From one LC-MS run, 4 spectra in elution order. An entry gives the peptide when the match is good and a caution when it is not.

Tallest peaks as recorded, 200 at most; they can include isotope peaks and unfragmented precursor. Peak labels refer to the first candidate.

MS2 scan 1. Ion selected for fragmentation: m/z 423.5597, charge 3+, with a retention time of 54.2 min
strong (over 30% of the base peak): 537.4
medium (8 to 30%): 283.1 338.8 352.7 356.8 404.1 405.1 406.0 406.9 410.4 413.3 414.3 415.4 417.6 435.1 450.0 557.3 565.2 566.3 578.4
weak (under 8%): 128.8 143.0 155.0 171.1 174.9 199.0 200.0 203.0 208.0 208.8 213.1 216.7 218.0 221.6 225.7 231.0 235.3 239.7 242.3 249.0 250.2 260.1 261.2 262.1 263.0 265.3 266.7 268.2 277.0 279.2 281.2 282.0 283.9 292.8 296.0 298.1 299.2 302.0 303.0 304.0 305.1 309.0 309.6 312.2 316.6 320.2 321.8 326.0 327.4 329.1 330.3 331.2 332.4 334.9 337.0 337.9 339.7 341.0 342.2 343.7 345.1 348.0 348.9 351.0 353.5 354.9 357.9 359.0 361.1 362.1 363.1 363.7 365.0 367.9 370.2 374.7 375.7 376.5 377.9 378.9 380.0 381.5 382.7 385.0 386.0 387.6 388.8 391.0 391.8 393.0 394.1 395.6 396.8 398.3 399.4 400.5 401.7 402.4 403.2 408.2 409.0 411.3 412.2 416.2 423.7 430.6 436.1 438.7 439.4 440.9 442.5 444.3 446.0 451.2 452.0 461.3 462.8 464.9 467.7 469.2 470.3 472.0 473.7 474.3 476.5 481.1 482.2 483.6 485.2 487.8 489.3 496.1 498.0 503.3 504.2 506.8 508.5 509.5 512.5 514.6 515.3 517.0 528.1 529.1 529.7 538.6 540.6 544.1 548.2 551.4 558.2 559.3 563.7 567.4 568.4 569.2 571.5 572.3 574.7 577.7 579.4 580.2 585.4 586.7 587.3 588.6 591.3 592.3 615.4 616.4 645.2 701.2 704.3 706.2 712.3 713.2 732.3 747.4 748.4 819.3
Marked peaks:
303.0	y2
450.0	y3
565.2	y4
283.1	y4++
712.3	y5
356.8	y5++
413.3	y6++
578.4	y9++
557.3	b5
704.3	b6
352.7	b6++
410.4	b7++
404.1	y6-H2O++
417.6	p-H2O+++
451.2	y3 M+1
558.2	b5 M+1
566.3	y4 M+1
713.2	y5 M+1
Interpretation: LKN(+0.98)SLFDFQR
P(correct): 95%
Calculated mass: 1267.6561 Da

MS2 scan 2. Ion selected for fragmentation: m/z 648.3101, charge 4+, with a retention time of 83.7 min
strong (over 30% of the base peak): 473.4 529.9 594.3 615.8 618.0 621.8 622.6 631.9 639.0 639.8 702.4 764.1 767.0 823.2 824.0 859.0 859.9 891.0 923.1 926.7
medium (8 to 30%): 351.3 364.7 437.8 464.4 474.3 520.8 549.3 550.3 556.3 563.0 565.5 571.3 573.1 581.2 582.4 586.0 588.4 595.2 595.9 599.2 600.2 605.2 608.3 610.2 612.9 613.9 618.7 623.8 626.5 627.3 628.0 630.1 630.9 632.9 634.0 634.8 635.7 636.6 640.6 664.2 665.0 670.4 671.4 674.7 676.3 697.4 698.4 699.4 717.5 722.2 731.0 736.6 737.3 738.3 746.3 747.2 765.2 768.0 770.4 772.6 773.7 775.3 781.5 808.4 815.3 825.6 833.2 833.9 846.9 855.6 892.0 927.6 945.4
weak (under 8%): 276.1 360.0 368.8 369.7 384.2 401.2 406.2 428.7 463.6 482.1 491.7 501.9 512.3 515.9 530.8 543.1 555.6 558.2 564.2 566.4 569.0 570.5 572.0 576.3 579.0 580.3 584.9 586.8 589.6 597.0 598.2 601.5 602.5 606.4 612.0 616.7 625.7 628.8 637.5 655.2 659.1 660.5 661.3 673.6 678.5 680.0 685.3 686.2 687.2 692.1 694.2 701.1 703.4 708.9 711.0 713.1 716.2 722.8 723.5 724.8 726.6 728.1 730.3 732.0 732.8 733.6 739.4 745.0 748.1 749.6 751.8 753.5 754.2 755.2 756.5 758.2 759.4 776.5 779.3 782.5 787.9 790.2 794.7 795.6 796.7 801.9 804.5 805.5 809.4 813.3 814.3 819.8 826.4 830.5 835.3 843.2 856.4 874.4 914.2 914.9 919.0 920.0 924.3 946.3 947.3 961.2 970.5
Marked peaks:
702.4	y12++
767.0	y13++
823.2	y14++
859.0	y15++
923.1	y16++
615.8	y16+++
401.2	b3
599.2	b5
746.3	b6
874.4	b7
945.4	b8
473.4	b8++
529.9	b9++
594.3	b10++
600.2	b5 M+1
946.3	b8 M+1
Interpretation: REDPTFQALEDFGTELIDSGH(+57.02)R
P(correct): 40%
Could also be: REDPTFQALEDFGTELID(+57.02)SGHR (prob. 20%); REDPTFQALED(+57.02)FGTELIDSGHR (prob. 10%)

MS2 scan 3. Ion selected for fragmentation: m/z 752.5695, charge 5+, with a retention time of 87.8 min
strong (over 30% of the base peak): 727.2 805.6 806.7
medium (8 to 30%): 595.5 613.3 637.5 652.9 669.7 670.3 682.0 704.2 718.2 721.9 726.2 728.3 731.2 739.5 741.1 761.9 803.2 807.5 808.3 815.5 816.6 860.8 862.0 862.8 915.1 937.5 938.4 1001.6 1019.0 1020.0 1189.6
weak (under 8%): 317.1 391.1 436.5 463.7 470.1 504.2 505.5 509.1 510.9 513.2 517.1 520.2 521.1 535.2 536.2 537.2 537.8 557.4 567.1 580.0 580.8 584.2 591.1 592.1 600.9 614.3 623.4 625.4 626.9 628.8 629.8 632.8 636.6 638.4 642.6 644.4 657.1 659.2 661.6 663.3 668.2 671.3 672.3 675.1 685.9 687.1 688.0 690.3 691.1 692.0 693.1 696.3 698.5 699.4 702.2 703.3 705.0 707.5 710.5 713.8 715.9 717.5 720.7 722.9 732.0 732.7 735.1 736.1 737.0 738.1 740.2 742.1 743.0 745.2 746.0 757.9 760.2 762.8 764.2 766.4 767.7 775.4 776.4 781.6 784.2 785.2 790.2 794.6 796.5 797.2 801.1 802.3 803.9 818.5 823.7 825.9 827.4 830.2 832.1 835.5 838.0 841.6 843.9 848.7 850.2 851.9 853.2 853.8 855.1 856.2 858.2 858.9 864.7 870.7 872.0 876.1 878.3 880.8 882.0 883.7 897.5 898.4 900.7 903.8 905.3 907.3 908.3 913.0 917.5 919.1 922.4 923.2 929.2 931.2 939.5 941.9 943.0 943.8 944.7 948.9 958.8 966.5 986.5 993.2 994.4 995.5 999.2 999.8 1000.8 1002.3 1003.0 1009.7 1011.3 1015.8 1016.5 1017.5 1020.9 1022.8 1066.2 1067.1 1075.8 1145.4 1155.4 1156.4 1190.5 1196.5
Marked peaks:
613.3	y9++
761.9	y12++
805.6	y13++
862.0	y14++
535.2	b4
637.5	b10++
815.5	b13++
1019.0	b16++
937.5	b15++ or y7-H2O
Interpretation: C(+57.02)C(+57.02)TLPEDQRLPC(+57.02)VEDYLSAILNRVC(+57.02)LLH(+57.02)EK
P(correct): 25%
Could also be: C(+57.02)C(+57.02)TLPEDQRLPC(+57.02)VEDYLSAILNRVC(+57.02)LLHE(+57.02)K (prob. 5%)

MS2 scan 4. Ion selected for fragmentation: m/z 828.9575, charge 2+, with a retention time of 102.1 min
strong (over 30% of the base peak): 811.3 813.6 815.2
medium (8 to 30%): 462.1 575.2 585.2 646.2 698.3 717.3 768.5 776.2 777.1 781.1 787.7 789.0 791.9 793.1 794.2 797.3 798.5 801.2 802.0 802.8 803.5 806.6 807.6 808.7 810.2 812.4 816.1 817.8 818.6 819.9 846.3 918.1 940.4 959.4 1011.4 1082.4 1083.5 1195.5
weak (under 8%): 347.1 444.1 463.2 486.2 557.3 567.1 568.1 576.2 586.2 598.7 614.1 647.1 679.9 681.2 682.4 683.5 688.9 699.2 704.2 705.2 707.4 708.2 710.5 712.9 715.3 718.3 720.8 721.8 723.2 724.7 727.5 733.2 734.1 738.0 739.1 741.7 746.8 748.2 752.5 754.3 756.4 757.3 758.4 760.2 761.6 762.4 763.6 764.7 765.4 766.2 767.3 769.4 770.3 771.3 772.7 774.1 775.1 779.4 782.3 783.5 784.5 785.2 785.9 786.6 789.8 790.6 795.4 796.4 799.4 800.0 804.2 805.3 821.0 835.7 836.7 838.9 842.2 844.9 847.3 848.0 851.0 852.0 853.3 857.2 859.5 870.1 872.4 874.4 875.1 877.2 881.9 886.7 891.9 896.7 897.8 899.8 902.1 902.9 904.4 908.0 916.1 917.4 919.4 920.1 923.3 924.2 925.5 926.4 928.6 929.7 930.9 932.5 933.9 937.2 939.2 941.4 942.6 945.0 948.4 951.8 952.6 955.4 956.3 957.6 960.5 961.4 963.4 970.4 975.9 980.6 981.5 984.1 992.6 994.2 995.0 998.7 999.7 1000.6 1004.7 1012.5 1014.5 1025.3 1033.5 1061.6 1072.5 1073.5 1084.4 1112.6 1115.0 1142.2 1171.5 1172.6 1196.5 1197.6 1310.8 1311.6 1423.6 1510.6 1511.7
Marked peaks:
347.1	y3
462.1	y4
575.2	y5
646.2	y6
717.3	y7
846.3	y8
959.4	y9
1072.5	y10
585.2	b5
698.3	b6
811.3	b7
940.4	b8
1011.4	b9
1082.4	b10
1195.5	b11
1423.6	b13
1510.6	b14
444.1	y4-H2O
567.1	b5-H2O
819.9	p-H2O++
463.2	y4 M+1
576.2	y5 M+1
647.1	y6 M+1
718.3	y7 M+1
812.4	b7 M+1
847.3	y8 M+1
960.5	y9 M+1
1012.5	b9 M+1
1073.5	y10 M+1
1083.5	b10 M+1
1196.5	b11 M+1
1511.7	b14 M+1
Interpretation: (+57.02)-GELEVLLEAAIDLSK
P(correct): 70%

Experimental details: Proteins were cut into peptides with trypsin. Fragmentation was done with CID. Expect fragment mass errors of up to 0.5 m/z.